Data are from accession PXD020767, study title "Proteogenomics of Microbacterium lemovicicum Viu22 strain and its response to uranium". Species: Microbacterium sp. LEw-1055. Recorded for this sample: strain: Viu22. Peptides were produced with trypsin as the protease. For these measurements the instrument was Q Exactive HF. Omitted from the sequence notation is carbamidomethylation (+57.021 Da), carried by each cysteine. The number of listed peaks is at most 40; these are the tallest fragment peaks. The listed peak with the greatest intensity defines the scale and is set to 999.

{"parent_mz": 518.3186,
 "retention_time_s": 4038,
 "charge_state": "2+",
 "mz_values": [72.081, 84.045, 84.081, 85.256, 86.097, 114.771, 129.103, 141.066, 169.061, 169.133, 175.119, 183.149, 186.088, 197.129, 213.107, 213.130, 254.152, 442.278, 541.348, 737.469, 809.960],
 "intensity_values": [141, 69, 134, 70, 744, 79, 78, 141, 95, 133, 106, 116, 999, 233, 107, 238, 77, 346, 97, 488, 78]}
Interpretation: ANLPVVPIGR
Posterior probability: 99%
Modifications: none | Formula: C47H82N14O12 | Matched intensity: 74% | Cleavages seen: 5 of 9 | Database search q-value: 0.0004
Fragment assignments: 175.119 (y1), 442.278 (y4), 541.348 (y5), 737.469 (y7), 186.088 (b2), 169.061 (b2-NH3), 169.133 (PV-CO internal), 197.129 (PV internal), 72.081 (imm(V)), 86.097 (imm(L/I))